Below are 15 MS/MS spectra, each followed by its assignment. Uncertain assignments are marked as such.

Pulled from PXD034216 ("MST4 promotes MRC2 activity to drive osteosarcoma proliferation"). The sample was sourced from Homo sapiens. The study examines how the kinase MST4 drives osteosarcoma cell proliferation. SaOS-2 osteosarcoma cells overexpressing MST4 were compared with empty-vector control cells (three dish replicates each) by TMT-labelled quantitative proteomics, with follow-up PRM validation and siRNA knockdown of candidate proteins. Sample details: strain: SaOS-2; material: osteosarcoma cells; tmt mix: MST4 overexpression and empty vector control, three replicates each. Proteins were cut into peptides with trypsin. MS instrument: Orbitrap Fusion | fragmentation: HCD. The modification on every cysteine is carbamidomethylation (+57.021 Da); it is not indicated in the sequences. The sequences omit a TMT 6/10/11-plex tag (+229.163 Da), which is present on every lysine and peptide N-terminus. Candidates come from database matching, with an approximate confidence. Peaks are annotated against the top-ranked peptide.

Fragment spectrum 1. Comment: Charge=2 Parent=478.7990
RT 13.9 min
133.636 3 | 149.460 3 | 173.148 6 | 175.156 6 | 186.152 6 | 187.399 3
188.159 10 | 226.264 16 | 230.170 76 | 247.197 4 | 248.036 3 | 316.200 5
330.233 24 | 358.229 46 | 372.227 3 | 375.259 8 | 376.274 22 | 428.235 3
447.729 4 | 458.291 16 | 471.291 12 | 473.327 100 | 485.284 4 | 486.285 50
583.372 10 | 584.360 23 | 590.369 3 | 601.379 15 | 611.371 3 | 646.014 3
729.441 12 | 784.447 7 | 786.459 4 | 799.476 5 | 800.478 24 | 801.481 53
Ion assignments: none made
Peptide call: no reliable match

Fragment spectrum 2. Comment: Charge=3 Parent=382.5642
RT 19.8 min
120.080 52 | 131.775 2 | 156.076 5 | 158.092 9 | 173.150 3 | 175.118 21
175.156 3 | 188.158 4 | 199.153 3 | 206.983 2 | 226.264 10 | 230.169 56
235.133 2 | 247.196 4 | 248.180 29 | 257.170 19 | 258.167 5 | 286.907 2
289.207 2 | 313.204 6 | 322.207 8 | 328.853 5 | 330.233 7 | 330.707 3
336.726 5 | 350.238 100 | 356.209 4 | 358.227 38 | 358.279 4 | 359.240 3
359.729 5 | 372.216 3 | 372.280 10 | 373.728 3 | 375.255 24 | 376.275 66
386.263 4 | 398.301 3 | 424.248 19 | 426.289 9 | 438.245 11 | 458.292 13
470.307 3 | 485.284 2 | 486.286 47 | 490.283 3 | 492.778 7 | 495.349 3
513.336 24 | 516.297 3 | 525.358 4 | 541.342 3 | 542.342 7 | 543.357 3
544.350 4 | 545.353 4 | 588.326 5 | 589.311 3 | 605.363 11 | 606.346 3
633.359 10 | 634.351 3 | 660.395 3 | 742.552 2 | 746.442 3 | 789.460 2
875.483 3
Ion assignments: none made
Peptide call: no peptide assigned

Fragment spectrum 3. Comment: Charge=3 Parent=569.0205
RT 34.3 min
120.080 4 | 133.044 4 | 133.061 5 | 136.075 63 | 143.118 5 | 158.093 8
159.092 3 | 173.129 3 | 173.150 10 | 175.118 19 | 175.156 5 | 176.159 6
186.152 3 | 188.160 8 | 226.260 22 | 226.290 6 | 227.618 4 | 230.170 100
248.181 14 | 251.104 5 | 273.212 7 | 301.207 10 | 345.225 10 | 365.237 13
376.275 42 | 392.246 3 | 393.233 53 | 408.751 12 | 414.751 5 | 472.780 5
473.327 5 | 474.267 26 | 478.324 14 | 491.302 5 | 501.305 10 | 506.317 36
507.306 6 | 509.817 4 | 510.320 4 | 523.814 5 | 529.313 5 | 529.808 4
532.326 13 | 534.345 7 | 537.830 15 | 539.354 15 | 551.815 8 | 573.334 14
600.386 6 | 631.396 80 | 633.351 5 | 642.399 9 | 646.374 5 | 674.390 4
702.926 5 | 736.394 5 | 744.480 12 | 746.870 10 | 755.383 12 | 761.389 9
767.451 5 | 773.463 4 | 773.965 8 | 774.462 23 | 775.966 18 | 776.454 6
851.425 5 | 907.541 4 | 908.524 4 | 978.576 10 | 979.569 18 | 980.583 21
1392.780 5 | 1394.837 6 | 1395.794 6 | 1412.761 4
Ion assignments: cleaved tag 230.170; y1 376.275; y5^2 532.326; b1 301.207; b4 642.399; a1 273.212; y8^2 702.926; y2 491.302; y5-NH3^2 523.814
Peptide call: ALLDNTKDK [more likely than not, 65%]

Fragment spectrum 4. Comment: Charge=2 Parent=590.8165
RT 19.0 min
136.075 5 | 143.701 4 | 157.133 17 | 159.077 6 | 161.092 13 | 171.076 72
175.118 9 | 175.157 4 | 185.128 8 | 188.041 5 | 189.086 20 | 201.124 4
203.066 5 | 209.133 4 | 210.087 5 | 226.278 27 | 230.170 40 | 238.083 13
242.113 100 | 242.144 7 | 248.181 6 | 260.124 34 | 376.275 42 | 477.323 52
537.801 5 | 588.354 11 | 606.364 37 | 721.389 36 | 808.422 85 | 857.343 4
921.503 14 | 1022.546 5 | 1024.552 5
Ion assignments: none made
Peptide call: unidentified

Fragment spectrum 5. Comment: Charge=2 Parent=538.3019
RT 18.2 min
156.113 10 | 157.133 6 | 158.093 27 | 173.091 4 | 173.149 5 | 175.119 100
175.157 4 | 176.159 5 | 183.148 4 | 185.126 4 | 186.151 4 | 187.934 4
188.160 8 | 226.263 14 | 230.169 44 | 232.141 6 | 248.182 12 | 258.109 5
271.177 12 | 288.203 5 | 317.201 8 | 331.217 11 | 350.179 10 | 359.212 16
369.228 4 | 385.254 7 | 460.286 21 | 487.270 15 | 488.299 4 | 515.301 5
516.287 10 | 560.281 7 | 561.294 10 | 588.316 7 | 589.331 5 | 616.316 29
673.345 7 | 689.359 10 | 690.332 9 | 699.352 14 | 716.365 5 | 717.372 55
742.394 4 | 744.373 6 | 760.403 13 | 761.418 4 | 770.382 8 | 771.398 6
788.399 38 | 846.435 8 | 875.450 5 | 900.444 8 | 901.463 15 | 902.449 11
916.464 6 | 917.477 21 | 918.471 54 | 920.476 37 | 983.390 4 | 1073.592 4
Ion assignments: y1 175.119; b4 717.372; cleaved tag 230.169; b5 788.399; b3 616.316; y1-NH3 158.093; y4 460.286; b1 359.212; b2 487.270; b4-H2O 699.352; a5 760.403; y2-NH3 271.177; a1 331.217; b5-H2O 770.382; a3 588.316; int. AL-CO 157.133; y2 288.203; int. QE 258.109; y5 589.331; int. AL 185.126; int. TA 173.091
Peptide call: EQETALR [highly likely, 85%]
Molecular formula: C42[13C]4H79N12[15N]O16; Bond coverage: 6 of 6; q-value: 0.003

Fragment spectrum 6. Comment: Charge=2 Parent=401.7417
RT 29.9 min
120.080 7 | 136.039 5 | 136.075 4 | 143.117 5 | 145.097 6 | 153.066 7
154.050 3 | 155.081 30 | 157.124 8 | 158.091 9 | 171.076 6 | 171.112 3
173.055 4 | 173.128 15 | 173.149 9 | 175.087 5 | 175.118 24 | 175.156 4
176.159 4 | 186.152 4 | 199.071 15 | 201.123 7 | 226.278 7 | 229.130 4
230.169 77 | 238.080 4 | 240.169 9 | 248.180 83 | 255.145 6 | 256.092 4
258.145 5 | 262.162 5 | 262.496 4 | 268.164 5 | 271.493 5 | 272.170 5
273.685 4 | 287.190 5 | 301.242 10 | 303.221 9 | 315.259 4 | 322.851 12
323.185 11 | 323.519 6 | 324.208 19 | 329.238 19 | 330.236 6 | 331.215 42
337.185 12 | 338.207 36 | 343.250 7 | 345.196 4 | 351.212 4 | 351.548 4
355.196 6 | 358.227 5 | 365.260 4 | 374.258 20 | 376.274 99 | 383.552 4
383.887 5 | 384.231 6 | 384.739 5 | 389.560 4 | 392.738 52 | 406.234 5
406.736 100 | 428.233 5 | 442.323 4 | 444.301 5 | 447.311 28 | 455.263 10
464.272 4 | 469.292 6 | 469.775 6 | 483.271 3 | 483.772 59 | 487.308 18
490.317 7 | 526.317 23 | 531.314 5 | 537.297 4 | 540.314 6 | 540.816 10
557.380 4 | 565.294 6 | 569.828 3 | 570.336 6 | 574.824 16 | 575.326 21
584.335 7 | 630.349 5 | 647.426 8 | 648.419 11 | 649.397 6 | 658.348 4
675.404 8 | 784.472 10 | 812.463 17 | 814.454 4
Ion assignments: none made
Peptide call: unknown

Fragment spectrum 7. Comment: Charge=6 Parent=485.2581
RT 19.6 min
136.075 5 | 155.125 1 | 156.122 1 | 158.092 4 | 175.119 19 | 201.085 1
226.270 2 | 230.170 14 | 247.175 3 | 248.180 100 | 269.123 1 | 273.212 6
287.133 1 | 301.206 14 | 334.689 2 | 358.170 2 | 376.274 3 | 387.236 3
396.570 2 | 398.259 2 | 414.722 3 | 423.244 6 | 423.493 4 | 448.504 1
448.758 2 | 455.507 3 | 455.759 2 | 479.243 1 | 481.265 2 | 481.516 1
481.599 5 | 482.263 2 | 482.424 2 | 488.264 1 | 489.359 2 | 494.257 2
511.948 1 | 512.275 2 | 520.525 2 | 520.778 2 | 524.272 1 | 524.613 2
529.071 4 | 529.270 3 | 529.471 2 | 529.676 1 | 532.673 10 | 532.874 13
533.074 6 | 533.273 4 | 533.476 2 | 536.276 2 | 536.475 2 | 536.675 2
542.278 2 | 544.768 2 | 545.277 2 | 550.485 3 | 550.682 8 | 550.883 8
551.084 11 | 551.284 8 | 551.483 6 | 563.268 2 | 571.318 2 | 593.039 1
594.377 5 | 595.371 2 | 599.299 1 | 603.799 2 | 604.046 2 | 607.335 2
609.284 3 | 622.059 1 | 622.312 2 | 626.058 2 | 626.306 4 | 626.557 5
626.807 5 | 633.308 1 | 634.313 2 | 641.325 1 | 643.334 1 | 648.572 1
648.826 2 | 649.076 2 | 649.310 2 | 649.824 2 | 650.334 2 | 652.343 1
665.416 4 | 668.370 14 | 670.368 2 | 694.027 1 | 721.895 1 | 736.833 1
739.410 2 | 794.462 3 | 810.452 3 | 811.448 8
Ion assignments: none made
Peptide call: no peptide assigned

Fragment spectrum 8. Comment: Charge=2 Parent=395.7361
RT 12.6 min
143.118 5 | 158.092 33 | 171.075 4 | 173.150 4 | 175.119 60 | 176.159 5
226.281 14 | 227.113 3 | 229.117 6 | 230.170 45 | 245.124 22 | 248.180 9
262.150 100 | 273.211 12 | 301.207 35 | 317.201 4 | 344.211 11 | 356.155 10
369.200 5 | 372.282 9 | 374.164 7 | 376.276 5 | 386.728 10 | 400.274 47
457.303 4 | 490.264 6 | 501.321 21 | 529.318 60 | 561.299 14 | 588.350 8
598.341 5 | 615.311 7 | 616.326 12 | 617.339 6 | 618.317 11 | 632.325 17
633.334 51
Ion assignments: none made
Peptide call: unassigned

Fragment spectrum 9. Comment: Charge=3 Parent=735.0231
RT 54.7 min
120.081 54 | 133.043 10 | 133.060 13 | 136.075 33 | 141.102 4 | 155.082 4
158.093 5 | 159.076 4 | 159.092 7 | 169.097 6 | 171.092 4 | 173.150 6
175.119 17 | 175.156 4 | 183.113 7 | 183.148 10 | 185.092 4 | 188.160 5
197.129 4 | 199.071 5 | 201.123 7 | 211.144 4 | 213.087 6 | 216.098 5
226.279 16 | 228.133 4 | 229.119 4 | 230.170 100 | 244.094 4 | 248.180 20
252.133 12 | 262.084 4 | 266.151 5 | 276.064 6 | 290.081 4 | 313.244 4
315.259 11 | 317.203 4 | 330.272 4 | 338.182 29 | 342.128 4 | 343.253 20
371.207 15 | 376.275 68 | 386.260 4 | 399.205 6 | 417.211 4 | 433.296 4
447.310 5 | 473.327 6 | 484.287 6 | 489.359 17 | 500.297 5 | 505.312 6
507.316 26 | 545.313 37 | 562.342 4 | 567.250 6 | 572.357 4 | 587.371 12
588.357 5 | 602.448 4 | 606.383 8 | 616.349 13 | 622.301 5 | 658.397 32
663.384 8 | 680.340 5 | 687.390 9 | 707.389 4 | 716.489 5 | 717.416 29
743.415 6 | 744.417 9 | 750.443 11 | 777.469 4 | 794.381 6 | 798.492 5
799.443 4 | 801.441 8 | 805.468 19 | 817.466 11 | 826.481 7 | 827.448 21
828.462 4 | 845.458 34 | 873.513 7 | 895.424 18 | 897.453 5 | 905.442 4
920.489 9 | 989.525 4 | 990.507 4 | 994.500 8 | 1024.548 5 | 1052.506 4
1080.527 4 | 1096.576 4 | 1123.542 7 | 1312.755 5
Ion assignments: none made
Peptide call: unidentified

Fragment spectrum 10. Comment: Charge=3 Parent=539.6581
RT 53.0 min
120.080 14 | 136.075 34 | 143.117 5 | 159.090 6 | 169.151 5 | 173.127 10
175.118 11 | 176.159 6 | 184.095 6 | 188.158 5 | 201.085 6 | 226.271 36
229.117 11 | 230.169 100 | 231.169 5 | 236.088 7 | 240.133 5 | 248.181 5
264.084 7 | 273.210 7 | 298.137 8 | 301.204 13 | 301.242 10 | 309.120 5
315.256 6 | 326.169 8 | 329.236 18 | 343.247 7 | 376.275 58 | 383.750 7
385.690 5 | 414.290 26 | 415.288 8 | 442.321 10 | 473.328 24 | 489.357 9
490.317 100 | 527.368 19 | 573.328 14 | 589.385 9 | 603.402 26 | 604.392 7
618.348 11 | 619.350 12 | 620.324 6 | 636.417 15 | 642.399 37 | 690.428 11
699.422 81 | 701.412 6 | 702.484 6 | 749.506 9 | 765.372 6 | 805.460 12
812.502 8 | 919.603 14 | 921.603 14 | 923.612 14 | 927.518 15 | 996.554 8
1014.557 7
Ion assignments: none made
Peptide call: unknown

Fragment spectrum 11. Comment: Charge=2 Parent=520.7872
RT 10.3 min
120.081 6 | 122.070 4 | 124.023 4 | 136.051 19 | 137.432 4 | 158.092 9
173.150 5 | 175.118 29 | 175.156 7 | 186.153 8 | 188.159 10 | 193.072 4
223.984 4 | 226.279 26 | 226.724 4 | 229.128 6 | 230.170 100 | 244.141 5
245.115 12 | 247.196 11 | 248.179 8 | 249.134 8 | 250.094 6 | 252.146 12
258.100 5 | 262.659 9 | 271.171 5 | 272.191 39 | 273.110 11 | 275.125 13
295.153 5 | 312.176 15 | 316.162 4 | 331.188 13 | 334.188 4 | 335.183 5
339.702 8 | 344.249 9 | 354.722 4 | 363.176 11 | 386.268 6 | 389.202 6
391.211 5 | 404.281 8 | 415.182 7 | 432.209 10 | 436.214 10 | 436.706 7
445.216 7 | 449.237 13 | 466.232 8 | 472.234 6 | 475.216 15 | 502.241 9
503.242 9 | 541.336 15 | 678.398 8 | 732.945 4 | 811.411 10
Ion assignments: none made
Peptide call: unidentified

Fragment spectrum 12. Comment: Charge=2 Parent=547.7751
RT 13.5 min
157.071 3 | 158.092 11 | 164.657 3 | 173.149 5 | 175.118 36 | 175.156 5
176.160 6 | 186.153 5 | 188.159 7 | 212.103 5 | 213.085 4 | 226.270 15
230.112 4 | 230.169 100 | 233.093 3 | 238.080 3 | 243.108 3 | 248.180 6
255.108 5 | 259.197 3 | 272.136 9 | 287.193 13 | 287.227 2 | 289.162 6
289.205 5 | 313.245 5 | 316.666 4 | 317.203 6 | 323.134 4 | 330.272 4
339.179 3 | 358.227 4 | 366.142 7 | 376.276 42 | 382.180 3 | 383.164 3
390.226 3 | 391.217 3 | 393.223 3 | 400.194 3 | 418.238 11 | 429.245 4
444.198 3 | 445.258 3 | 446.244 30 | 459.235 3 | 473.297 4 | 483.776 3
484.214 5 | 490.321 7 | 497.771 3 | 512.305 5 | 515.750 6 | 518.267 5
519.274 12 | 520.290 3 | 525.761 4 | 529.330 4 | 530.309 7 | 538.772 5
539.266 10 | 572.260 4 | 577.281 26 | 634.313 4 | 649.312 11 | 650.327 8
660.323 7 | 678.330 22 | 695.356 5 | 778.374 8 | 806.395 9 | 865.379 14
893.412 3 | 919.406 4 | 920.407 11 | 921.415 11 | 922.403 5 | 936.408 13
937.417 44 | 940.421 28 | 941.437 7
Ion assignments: cleaved tag 230.169; y1 175.118; b2 446.244; b3 577.281; b4 678.330; y5 649.312; y1-NH3 158.092; parent-NH3^2 539.266; y2-NH3 272.136; b5 806.395; b4-H2O 660.323; b1 317.203; y2 289.162; y4 518.267; a1 289.205; parent-H2O^2 538.772; y3-NH3 400.194
Peptide call: SEMTQNR [highly likely, 85%]
Molecular formula: C40[13C]4H76N13[15N]O16S; Bond coverage: 6 of 6; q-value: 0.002

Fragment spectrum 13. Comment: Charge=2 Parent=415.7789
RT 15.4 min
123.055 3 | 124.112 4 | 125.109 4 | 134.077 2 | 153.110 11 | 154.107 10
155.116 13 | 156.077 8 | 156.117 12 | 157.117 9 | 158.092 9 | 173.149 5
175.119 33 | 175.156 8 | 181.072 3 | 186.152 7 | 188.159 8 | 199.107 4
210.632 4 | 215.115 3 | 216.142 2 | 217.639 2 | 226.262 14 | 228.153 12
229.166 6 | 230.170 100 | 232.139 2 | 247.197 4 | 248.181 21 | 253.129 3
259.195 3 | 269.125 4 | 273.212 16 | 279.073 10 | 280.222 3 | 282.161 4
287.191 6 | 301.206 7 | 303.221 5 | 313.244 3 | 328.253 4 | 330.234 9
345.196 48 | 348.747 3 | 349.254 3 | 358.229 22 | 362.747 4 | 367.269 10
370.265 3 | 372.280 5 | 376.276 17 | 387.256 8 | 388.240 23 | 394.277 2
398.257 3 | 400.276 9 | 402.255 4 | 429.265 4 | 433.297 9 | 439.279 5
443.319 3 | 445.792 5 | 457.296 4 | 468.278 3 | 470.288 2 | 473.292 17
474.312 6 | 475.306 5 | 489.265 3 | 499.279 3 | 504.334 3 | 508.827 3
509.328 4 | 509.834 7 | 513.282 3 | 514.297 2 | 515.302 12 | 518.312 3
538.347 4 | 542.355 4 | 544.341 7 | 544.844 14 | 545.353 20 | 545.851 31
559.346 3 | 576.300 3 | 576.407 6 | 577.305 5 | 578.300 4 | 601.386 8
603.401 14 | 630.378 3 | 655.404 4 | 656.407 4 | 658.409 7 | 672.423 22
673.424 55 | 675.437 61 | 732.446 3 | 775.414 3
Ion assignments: none made
Peptide call: not identified

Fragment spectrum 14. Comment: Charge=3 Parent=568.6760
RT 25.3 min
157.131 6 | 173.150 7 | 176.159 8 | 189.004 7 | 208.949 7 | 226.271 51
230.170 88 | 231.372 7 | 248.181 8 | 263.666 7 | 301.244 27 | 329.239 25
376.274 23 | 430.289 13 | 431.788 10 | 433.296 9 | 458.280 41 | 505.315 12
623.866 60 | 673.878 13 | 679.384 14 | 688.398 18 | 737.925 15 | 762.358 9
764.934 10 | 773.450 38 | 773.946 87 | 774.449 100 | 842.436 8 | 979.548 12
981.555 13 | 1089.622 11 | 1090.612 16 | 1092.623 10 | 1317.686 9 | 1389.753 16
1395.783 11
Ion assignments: cleaved tag 230.170; y7^2 623.866; b2 458.280; a1 301.244; b1 329.239; y1 376.274; y8^2 688.398; y8-H2O^2 679.384; a2 430.289; y2 505.315; y3^2 431.788; b6 842.436
Peptide call: VEPSAEKEK [highly likely, 85%]
Molecular formula: C67[13C]12H133N14[15N]3O23; Bond coverage: 5 of 8; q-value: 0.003

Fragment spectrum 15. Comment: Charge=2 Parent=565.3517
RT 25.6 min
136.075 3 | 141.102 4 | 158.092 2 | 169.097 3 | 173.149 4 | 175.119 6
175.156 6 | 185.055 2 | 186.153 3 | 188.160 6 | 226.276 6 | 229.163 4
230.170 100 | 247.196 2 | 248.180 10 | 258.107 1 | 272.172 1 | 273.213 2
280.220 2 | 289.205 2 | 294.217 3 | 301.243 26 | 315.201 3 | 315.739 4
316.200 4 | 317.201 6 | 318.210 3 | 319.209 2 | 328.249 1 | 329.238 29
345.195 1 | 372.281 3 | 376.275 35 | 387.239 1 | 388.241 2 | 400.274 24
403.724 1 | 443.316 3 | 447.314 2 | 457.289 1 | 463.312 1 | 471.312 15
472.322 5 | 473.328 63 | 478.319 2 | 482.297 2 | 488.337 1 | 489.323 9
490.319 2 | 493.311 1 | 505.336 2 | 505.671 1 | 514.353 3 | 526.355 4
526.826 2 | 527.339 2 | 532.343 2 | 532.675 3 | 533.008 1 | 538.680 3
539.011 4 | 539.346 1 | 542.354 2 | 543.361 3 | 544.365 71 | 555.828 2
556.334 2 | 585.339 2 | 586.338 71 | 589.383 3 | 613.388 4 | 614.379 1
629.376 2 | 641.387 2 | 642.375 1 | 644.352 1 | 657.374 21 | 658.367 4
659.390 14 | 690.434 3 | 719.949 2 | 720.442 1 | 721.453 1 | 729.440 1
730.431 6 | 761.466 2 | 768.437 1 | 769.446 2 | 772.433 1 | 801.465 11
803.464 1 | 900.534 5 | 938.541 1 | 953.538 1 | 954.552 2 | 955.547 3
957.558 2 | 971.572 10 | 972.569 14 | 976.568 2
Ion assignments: none made
Peptide call: no peptide assigned